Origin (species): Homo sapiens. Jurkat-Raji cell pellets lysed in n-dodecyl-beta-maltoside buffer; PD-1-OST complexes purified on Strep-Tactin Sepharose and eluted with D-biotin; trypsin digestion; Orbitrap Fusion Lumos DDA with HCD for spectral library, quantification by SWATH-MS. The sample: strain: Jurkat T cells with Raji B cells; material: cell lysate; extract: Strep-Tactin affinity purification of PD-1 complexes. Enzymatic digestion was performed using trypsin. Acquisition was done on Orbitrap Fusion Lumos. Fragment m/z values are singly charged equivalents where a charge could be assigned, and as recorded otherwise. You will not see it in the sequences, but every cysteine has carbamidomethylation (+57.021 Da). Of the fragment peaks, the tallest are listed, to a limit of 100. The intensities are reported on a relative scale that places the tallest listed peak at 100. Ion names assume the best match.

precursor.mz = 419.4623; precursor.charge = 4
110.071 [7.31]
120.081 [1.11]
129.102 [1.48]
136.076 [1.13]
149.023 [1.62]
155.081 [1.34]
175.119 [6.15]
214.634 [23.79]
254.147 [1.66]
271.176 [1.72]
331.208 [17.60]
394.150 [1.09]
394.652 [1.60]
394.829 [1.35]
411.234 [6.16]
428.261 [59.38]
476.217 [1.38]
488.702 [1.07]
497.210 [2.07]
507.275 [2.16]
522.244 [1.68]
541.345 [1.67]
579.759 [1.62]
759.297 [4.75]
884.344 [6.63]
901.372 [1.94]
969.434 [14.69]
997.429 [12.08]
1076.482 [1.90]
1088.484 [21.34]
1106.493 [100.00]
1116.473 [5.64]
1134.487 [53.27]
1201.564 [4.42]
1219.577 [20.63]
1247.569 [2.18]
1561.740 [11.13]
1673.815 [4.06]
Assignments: Imm-H at 110.071 | Imm-Y at 136.076 | int. PG at 155.081 | y1 at 175.119 | y4^2+ at 214.634 | int. PGV at 254.147 | y5^2+ at 271.176 | y3 at 331.208 | y4-17 at 411.234 | y4 at 428.261 | y5 at 541.345 | b7 at 884.344 | a8 at 969.434 | b8 at 997.429 | a9 at 1106.493 | b9-18 at 1116.473 | b9 at 1134.487 | a10 at 1219.577 | b10 at 1247.569 | y13 at 1561.740
Best hit: LSQYQEPLHLPGVR with a calcium ion in place of two protons (+37.947 Da); the site is not settled (high)
Source protein: Propionyl-CoA carboxylase alpha chain, mitochondrial (PCCA, P05165)
Residues: 417-430
Species: Homo sapiens